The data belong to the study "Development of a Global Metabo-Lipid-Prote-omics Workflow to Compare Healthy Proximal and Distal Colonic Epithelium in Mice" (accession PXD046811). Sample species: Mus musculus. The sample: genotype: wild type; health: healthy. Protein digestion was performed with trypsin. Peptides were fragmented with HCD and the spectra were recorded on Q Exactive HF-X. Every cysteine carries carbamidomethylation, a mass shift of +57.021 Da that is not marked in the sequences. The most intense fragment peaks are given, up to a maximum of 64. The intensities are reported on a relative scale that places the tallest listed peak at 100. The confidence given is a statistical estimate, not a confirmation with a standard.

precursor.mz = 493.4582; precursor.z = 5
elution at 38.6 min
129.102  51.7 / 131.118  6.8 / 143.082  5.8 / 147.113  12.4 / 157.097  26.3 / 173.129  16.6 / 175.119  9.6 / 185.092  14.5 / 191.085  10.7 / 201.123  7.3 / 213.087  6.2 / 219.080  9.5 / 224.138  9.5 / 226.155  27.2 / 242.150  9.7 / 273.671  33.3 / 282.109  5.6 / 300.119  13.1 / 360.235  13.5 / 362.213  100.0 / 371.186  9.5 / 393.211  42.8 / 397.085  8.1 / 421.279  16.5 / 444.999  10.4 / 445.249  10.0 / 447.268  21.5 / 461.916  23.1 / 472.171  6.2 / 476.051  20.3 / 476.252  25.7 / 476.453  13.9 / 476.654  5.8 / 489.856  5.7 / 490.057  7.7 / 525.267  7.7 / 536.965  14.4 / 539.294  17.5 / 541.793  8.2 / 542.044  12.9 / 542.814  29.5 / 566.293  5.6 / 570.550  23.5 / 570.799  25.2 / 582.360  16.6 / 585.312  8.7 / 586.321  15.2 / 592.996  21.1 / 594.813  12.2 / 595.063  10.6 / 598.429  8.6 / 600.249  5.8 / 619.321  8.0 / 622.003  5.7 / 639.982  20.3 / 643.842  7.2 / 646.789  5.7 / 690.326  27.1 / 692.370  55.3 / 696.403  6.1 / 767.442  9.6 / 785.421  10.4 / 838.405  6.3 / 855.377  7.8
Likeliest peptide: SPDGN[Deamidated]KSPAPKPSDLRPGDVSGKR - 90%
Chemical formula: C103H171N33O37
Calculated mass: 2462.2514 Da
Precursor mass error: +1.3 ppm
Matched intensity: 57%
Bond coverage: 14 of 23
Protein match: Caldesmon 1 (Cald1, E9QA15)
Position in protein: 728-751
Protein's organism: Mus musculus
Precursor neutral mass: 2462.255 Da
Peaks accounted for:
129.102  51.7 "unassigned" / 131.118  6.8 "unassigned" / 143.082  5.8 "unassigned" / 147.113  12.4 "unassigned" / 157.097  26.3 "a2" / 173.129  16.6 "unassigned" / 175.119  9.6 "y1" / 185.092  14.5 "b2" / 191.085  10.7 "unassigned" / 201.123  7.3 "unassigned" / 213.087  6.2 "int(PD)" / 219.080  9.5 "unassigned" / 224.138  9.5 "y4²⁺" / 226.155  27.2 "int(PK)" / 242.150  9.7 "unassigned" / 273.671  33.3 "y5²⁺" / 282.109  5.6 "b3-H2O" / 300.119  13.1 "b3" / 360.235  13.5 "y3" / 362.213  100.0 "y10³⁺" / 371.186  9.5 "unassigned" / 393.211  42.8 "unassigned" / 397.085  8.1 "unassigned" / 421.279  16.5 "unassigned" / 444.999  10.4 "unassigned" / 445.249  10.0 "unassigned" / 447.268  21.5 "y4" / 461.916  23.1 "y13³⁺" / 472.171  6.2 "b5" / 476.051  20.3 "y23⁵⁺" / 476.252  25.7 "y23⁵⁺+i" / 476.453  13.9 "y23⁵⁺+2i" / 476.654  5.8 "y23⁵⁺+3i" / 489.856  5.7 "precursor-H2O⁵⁺" / 490.057  7.7 "precursor-NH3⁵⁺" / 525.267  7.7 "int(PKPSD)" / 536.965  14.4 "y15³⁺" / 539.294  17.5 "unassigned" / 541.793  8.2 "unassigned" / 542.044  12.9 "unassigned" / 542.814  29.5 "y10²⁺" / 566.293  5.6 "unassigned" / 570.550  23.5 "unassigned" / 570.799  25.2 "unassigned" / 582.360  16.6 "unassigned" / 585.312  8.7 "unassigned" / 586.321  15.2 "unassigned" / 592.996  21.1 "y17³⁺" / 594.813  12.2 "unassigned" / 595.063  10.6 "unassigned" / 598.429  8.6 "unassigned" / 600.249  5.8 "unassigned" / 619.321  8.0 "unassigned" / 622.003  5.7 "y18³⁺" / 639.982  20.3 "b19³⁺" / 643.842  7.2 "y12²⁺" / 646.789  5.7 "unassigned" / 690.326  27.1 "b14²⁺" / 692.370  55.3 "y13²⁺" / 696.403  6.1 "unassigned" / 767.442  9.6 "unassigned" / 785.421  10.4 "unassigned" / 838.405  6.3 "unassigned" / 855.377  7.8 "b9"